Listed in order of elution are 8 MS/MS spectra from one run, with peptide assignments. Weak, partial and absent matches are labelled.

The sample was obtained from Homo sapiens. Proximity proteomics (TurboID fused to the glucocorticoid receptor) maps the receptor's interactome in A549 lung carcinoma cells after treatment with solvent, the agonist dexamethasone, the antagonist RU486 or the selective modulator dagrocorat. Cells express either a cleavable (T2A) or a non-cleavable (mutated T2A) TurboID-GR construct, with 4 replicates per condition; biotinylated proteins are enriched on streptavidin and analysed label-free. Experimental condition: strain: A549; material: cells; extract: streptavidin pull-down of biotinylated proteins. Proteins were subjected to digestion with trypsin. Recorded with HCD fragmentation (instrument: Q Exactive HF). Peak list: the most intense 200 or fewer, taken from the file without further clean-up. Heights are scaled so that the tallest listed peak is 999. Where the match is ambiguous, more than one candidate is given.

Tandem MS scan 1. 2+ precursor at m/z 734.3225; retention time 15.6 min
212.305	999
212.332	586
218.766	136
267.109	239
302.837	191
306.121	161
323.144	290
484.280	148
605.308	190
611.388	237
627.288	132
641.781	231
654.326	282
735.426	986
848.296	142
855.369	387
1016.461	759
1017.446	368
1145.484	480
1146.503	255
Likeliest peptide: ANHEGSW[Dioxidation]PSHGTR (prob. 40%)
Peak annotations: 267.109 = int. HE, 306.121 = b3-NH3+, 323.144 = b3+, 641.781 = y11++, 654.326 = y6+, 855.369 = y7-NH3+, 1016.461 = y9+, 1145.484 = y10+

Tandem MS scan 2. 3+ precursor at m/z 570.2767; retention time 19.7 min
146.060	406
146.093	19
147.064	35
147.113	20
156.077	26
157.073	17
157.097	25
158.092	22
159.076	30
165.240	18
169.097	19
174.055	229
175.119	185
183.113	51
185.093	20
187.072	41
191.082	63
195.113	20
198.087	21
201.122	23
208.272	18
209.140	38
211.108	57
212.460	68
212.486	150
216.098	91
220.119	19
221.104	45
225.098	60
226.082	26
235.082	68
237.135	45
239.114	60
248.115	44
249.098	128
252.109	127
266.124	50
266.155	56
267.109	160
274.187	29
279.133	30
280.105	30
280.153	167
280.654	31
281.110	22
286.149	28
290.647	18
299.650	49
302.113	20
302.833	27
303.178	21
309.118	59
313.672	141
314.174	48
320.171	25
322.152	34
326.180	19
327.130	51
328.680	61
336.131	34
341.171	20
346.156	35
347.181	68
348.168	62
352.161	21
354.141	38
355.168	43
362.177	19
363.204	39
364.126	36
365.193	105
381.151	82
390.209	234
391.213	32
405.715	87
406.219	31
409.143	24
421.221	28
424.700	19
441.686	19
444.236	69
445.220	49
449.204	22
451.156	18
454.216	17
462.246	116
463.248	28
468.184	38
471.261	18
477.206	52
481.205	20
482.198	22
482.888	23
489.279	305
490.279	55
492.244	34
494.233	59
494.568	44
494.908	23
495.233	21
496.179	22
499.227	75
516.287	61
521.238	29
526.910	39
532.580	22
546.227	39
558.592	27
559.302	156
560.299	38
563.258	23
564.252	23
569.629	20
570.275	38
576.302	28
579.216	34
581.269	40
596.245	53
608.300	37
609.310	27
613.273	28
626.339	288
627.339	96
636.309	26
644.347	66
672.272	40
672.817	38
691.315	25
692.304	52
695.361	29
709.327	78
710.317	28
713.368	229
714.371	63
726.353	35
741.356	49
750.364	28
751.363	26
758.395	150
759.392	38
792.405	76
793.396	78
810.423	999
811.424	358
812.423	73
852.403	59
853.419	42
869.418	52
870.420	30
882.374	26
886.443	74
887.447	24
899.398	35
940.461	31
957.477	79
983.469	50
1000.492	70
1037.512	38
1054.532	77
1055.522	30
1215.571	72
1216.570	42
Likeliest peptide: INHESQW[Trp->Kynurenin]PSHVSQR (prob. 90%)
Source protein: AT-rich interactive domain-containing protein 1B (ARID1B, Q8NFD5)
Taxon: Homo sapiens
Order taken from the database: none
Peak annotations: 157.097 = int. PS-CO, 158.092 = y1-NH3+, 175.119 = y1+, 185.093 = int. PS, 198.087 = int. SQ-H2O, 209.140 = int. HV-CO, 211.108 = b2-NH3+, 216.098 = int. SQ, 225.098 = int. SH, 237.135 = int. HV, 239.114 = int. HE-CO, 249.098 = int. HE-H2O, 252.109 = int. NH, 267.109 = int. HE, 286.149 = y2-NH3+, 303.178 = y2+, 313.672 = y5++, 314.174 = y5++ isotope, 322.152 = int. PSH, 336.131 = int. HES-H2O, 346.156 = b6-H2O++, 347.181 = b3-H2O+, 348.168 = b3-NH3+, 354.141 = int. HES, 355.168 = b6++, 365.193 = b3+, 381.151 = int. NHE, 390.209 = y3+, 391.213 = y3+ isotope, 405.715 = y7++, 406.219 = y7++ isotope, 421.221 = int. PSHV, 441.686 = b7-NH3++, 468.184 = int. NHES, 471.261 = y4-H2O+, 477.206 = b4-NH3+, 482.198 = int. HESQ, 489.279 = y4+, 490.279 = y4+ isotope, 492.244 = y8-NH3++, 494.233 = b4+, 494.568 = y12+++, 495.233 = b4+ isotope, 532.580 = y13+++, 563.258 = b5-H2O+, 570.275 = precursor+++, 581.269 = b5+, 608.300 = y10++, 626.339 = y5+, 627.339 = y5+ isotope, 636.309 = int. PSHVSQ, 672.817 = y11++, 691.315 = b6-H2O+, 692.304 = b6-NH3+, 695.361 = y6-H2O+, 709.327 = b6+, 713.368 = y6+, 714.371 = y6+ isotope, 741.356 = y12++, 792.405 = y7-H2O+, 793.396 = y7-NH3+, 810.423 = y7+, 811.424 = y7+ isotope, 812.423 = y7+ 2nd isotope, 882.374 = b7-NH3+, 899.398 = b7+, 983.469 = y8-NH3+, 1000.492 = y8+, 1215.571 = y10+, 1216.570 = y10+ isotope

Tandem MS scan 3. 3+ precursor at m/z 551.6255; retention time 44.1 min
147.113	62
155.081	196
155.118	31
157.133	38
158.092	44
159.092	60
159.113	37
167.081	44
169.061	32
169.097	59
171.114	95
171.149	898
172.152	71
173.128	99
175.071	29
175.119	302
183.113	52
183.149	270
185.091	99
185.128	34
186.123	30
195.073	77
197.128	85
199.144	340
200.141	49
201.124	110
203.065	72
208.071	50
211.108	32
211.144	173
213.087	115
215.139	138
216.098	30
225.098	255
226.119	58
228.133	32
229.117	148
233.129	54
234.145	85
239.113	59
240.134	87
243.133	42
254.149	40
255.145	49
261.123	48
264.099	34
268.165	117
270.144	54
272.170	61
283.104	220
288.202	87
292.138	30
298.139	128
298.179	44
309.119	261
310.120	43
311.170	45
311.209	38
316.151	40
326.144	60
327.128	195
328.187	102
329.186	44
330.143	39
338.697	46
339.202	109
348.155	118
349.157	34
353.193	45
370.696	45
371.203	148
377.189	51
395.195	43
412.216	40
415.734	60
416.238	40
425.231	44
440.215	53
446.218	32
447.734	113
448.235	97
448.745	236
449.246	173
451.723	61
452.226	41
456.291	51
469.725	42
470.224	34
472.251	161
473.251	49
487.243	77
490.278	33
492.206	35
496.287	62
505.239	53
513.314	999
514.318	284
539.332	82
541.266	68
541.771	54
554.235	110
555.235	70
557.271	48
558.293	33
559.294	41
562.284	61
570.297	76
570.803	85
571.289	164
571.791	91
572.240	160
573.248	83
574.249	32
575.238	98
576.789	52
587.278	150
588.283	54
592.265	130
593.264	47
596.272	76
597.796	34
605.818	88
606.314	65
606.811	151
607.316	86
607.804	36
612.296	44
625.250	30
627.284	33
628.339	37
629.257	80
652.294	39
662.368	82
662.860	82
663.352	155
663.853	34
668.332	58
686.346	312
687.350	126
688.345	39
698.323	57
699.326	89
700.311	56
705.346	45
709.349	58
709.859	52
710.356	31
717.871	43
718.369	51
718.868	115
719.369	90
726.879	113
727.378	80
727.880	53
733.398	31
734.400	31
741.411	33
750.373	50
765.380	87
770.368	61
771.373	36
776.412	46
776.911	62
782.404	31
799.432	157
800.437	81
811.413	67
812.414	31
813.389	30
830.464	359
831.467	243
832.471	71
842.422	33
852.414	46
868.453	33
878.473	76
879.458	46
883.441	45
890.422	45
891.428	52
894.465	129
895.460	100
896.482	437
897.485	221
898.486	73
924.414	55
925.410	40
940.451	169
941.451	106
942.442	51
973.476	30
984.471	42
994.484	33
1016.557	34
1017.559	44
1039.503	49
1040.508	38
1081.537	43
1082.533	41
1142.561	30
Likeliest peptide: VVEIAPAAHLDPQLR plus an aluminium ion in place of three protons (+23.958 Da), site not determined (prob. 90%)
Source protein: Pyruvate carboxylase, mitochondrial (PC, P11498)
Taxon: Homo sapiens
Peak annotations: 158.092 = y1-NH3+, 171.149 = a2+, 172.152 = a2+ isotope, 175.119 = y1+, 199.144 = b2+, 240.134 = int. APA, 288.202 = y2+, 311.170 = int. APAA, 328.187 = b3+, 339.202 = int. PQL, 451.723 = y7++, 452.226 = y7++ isotope, 487.243 = y8++, 490.278 = int. PAAHL, 496.287 = y4-NH3+, 513.314 = y4+, 514.318 = y4+ isotope, 562.284 = y10-H2O++, 571.289 = y10++, 571.791 = y10++ isotope, 597.796 = y11-H2O++, 606.811 = y11++, 607.316 = y11++ isotope, 652.294 = y5+, 663.352 = y12++, 663.853 = y12++ isotope, 718.868 = y13-H2O++, 719.369 = y13-H2O++ isotope, 765.380 = y6+, 973.476 = y8+

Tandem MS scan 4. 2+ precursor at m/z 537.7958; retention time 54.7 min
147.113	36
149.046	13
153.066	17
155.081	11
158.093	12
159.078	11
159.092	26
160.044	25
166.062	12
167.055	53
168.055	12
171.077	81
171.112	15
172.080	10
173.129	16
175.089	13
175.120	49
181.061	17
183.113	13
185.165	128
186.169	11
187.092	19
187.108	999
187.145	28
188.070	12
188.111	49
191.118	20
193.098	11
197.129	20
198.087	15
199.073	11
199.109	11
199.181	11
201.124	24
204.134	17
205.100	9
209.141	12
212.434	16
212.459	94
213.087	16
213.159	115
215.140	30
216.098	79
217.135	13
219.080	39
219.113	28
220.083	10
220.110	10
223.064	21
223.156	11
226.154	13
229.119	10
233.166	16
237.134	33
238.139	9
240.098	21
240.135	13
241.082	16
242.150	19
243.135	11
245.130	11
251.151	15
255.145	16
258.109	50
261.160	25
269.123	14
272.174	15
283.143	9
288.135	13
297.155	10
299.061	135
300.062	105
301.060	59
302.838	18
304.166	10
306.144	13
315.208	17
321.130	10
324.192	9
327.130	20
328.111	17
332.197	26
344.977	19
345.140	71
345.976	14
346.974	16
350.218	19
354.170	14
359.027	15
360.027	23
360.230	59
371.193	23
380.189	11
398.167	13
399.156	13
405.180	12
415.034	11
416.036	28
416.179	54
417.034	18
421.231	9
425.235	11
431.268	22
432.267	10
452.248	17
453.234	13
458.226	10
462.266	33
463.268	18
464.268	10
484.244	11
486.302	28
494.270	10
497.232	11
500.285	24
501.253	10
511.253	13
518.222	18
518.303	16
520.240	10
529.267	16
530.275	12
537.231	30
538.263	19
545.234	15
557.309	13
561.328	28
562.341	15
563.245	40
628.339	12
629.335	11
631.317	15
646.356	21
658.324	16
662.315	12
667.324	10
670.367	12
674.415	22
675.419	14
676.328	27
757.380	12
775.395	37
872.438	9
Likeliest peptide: VLFASQEIPA (prob. 99%)
Source protein: Filamin-B (FLNB, O75369)
Taxon: Homo sapiens
Cleavage: one end was not made by the enzyme
Order taken from the database: V1-L2, P9-A10
Peak annotations: 185.165 = a2+, 186.169 = a2+ isotope, 187.108 = y2+, 188.111 = y2+ isotope, 213.159 = b2+, 288.135 = int. FAS-H2O, 306.144 = int. FAS, 327.130 = int. SQE-H2O, 332.197 = int. LFA, 345.140 = int. SQE, 360.230 = b3+, 371.193 = int. QEI, 416.179 = int. ASQE, 431.268 = b4+, 432.267 = b4+ isotope, 458.226 = int. SQEI, 500.285 = b5-H2O+, 518.303 = b5+, 628.339 = b6-H2O+, 629.335 = b6-NH3+, 646.356 = b6+, 757.380 = b7-H2O+, 775.395 = b7+

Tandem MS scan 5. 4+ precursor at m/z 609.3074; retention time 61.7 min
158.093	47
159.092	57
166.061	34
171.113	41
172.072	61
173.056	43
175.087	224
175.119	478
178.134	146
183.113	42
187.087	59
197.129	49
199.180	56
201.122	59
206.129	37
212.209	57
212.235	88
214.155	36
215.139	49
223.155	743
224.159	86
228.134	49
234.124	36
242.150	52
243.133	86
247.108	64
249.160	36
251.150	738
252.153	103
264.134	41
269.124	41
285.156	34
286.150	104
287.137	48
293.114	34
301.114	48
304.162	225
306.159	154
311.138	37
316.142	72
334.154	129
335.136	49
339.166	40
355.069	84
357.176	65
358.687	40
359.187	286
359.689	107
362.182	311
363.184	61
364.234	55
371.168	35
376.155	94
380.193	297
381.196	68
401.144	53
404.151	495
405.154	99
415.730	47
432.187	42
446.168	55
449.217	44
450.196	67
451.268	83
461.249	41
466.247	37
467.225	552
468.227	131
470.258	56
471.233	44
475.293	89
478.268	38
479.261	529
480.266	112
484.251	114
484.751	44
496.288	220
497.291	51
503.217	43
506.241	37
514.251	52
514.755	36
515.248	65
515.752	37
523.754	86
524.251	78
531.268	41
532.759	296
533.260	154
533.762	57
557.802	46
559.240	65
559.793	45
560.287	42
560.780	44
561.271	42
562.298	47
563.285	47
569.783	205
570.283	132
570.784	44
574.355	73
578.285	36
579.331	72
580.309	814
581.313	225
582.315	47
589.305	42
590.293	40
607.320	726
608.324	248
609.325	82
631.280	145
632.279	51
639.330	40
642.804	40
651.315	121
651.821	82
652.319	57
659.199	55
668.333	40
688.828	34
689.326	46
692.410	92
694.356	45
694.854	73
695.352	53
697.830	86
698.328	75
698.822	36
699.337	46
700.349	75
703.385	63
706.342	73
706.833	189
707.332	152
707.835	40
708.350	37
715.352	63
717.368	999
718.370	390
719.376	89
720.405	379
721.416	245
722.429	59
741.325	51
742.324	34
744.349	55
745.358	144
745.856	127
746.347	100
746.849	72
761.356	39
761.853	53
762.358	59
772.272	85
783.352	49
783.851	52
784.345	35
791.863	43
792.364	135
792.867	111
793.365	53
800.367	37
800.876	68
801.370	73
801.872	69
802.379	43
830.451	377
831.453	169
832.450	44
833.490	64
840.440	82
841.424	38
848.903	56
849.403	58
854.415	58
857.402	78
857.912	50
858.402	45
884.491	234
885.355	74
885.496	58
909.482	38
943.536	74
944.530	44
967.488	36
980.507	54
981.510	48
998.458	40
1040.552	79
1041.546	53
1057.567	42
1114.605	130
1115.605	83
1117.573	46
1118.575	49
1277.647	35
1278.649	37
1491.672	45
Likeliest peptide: HIEVQILGDQYGNILHLYER, carrying an aluminium ion in place of three protons (+23.958 Da) at an undetermined site (prob. 90%)
Source protein: Pyruvate carboxylase, mitochondrial (PC, P11498)
Taxon: Homo sapiens
Peak annotations: 158.093 = y1-NH3+, 171.113 = int. LG, 172.072 = int. GN, 175.119 = y1+, 214.155 = int. QI-CO, 215.139 = int. IE-CO, 223.155 = a2+, 224.159 = a2+ isotope, 228.134 = int. VQ, 242.150 = int. QI, 243.133 = int. IE, 251.150 = b2+, 252.153 = b2+ isotope, 285.156 = int. GNI, 286.150 = y2-H2O+, 287.137 = y2-NH3+, 293.114 = int. YE, 304.162 = y2+, 335.136 = int. YGN, 339.166 = int. EVQ-H2O, 357.176 = int. EVQ, 359.187 = y5++, 359.689 = y5++ isotope, 362.182 = b3-H2O+, 363.184 = b3-H2O+ isotope, 364.234 = int. ILH, 380.193 = b3+, 381.196 = b3+ isotope, 415.730 = y6++, 449.217 = y3-H2O+, 450.196 = y3-NH3+, 451.268 = a4+, 461.249 = b4-H2O+, 467.225 = y3+, 468.227 = y3+ isotope, 470.258 = int. IEVQ, 479.261 = b4+, 480.266 = b4+ isotope, 506.241 = b9-H2O++, 515.248 = b9++, 515.752 = b9++ isotope, 557.802 = y9++, 562.298 = y4-H2O+, 563.285 = y4-NH3+, 580.309 = y4+, 581.313 = y4+ isotope, 582.315 = y4+ 2nd isotope, 589.305 = b5-H2O+, 590.293 = b5-NH3+, 607.320 = b5+, 608.324 = b5+ isotope, 609.325 = b5+ 2nd isotope, 639.330 = y10++, 689.326 = b12++, 692.410 = a6+, 694.356 = y11-H2O++, 694.854 = y11-NH3++, 695.352 = y11-NH3++ isotope, 703.385 = b6-NH3+, 717.368 = y5+, 718.370 = y5+ isotope, 719.376 = y5+ 2nd isotope, 720.405 = b6+, 746.347 = b13++, 746.849 = b13++ isotope, 792.364 = y13-H2O++, 792.867 = y13-H2O++ isotope, 793.365 = y13-H2O++ 2nd isotope, 801.370 = y13++, 801.872 = y13++ isotope, 802.379 = y13++ 2nd isotope, 830.451 = y6+, 831.453 = y6+ isotope, 832.450 = y6+ 2nd isotope, 833.490 = b7+, 848.903 = y14-H2O++, 849.403 = y14-H2O++ isotope, 943.536 = y7+, 944.530 = y7+ isotope, 1040.552 = y8-NH3+, 1114.605 = y9+, 1115.605 = y9+ isotope, 1491.672 = b13+

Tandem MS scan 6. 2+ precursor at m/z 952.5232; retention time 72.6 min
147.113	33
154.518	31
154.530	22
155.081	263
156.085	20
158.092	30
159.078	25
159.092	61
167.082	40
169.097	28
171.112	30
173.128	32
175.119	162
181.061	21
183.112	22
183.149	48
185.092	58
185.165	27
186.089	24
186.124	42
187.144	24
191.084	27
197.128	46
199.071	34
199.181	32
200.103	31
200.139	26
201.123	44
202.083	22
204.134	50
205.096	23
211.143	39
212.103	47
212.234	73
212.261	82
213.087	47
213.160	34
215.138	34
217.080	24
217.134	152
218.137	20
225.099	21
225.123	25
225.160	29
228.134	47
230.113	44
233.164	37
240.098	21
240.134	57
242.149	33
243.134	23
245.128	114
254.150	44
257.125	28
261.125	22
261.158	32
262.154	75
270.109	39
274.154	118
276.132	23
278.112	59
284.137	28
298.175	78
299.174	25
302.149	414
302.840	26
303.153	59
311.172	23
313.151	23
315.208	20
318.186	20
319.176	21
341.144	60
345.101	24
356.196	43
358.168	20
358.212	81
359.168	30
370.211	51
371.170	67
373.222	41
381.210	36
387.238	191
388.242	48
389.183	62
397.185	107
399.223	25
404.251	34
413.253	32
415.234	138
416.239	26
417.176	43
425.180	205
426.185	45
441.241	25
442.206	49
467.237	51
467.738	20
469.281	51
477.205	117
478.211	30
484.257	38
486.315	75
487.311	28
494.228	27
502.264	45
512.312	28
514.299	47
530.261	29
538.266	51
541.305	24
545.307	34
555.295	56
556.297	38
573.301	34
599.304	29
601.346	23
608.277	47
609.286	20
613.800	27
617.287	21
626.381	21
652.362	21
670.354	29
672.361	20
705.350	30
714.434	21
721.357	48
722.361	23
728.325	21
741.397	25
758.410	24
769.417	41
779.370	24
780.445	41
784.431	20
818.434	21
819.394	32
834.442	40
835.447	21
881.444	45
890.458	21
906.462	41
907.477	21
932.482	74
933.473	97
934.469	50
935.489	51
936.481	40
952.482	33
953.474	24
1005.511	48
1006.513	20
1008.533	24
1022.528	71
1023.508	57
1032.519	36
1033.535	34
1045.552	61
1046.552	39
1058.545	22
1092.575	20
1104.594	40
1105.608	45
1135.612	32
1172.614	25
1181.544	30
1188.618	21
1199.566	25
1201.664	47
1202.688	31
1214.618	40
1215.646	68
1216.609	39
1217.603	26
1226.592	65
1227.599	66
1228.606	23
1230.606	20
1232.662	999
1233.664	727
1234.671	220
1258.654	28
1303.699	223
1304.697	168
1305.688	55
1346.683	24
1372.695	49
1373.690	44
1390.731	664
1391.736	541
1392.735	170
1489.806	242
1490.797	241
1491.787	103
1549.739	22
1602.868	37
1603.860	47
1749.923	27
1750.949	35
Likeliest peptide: GPFLVSAPLSTIINW[Trp->Kynurenin]ER (prob. 85%)
Order taken from the database: G1-P2, W15-E16
Peak annotations: 155.081 = b2+, 156.085 = b2+ isotope, 158.092 = y1-NH3+, 159.078 = int. SA, 159.092 = imm W, 169.097 = int. AP, 173.128 = int. LS-CO, 175.119 = y1+, 183.112 = int. LS-H2O, 183.149 = int. PL-CO, 185.165 = int. LV-CO, 187.144 = int. TI-CO, 197.128 = int. TI-H2O, 200.139 = int. IN-CO, 201.123 = int. LS, 211.143 = int. PL, 213.160 = int. LV, 215.138 = int. TI, 217.134 = int. PF-CO, 218.137 = int. PF-CO isotope, 228.134 = int. IN, 233.164 = int. FL-CO, 245.128 = int. PF, 261.158 = int. FL, 274.154 = a3+, 284.137 = b3-H2O+, 298.175 = int. PLS, 302.149 = b3+, 303.153 = b3+ isotope, 358.212 = int. PFL, 387.238 = a4+, 388.242 = a4+ isotope, 399.223 = int. PLST, 415.234 = b4+, 416.239 = b4+ isotope, 477.205 = y3-NH3+, 478.211 = y3-NH3+ isotope, 494.228 = y3+, 514.299 = b5+, 608.277 = y4+, 609.286 = y4+ isotope, 652.362 = y11++, 672.361 = b7+, 721.357 = y5+, 722.361 = y5+ isotope, 769.417 = b8+, 834.442 = y6+, 835.447 = y6+ isotope, 935.489 = y7+, 1005.511 = y8-NH3+, 1006.513 = y8-NH3+ isotope, 1022.528 = y8+, 1135.612 = y9+, 1215.646 = y10-NH3+, 1232.662 = y10+, 1233.664 = y10+ isotope, 1234.671 = y10+ 2nd isotope, 1303.699 = y11+, 1304.697 = y11+ isotope, 1372.695 = y12-H2O+, 1373.690 = y12-H2O+ isotope, 1390.731 = y12+, 1391.736 = y12+ isotope, 1392.735 = y12+ 2nd isotope, 1489.806 = y13+, 1490.797 = y13+ isotope, 1602.868 = y14+, 1603.860 = y14+ isotope, 1749.923 = y15+

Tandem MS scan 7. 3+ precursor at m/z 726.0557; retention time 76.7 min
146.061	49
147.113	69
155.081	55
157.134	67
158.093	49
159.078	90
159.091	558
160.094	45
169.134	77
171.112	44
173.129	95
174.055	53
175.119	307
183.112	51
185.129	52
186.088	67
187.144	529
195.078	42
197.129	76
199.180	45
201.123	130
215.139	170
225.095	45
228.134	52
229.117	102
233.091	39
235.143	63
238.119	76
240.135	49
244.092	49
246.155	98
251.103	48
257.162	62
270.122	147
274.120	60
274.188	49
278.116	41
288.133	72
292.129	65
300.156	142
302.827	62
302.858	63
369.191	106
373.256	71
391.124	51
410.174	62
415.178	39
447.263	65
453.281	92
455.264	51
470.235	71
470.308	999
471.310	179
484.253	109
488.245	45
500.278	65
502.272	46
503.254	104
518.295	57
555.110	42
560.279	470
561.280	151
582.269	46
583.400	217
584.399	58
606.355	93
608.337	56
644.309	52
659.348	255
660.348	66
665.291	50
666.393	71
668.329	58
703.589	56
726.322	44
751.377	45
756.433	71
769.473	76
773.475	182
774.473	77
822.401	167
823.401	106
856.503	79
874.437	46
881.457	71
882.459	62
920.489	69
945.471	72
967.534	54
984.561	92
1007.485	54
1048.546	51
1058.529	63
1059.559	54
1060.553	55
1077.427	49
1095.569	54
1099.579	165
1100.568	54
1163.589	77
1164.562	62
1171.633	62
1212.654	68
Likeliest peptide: TLWTVLDAIDQM[Oxidation]W[Trp->Kynurenin]LPVVR (prob. 90%)
Order taken from the database: T1-L2, W3-T4, V5-I9
Peak annotations: 157.134 = int. AI-CO, 158.093 = y1-NH3+, 159.091 = imm W, 160.094 = imm W isotope, 173.129 = int. TV-CO, 175.119 = y1+, 183.112 = int. TV-H2O, 185.129 = int. AI, 187.144 = a2+, 197.129 = b2-H2O+, 201.123 = int. TV, 215.139 = b2+, 229.117 = int. LD, 244.092 = int. DQ, 257.162 = y2-NH3+, 270.122 = int. WT-H2O, 274.188 = y2+, 288.133 = int. WT, 300.156 = int. LDA, 373.256 = y3+, 453.281 = y4-NH3+, 470.308 = y4+, 471.310 = y4+ isotope, 484.253 = b4-H2O+, 502.272 = b4+, 583.400 = y5+, 584.399 = y5+ isotope, 756.433 = y6-NH3+, 773.475 = y6+, 774.473 = y6+ isotope, 856.503 = y7-CH4SO+, 920.489 = y7+, 984.561 = y8-CH4SO+, 1048.546 = y8+, 1163.589 = y9+

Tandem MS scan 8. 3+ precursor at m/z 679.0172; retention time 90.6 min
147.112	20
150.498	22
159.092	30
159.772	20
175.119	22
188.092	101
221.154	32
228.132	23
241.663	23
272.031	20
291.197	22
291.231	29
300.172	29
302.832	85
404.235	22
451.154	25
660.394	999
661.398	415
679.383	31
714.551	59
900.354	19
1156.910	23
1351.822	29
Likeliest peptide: unidentified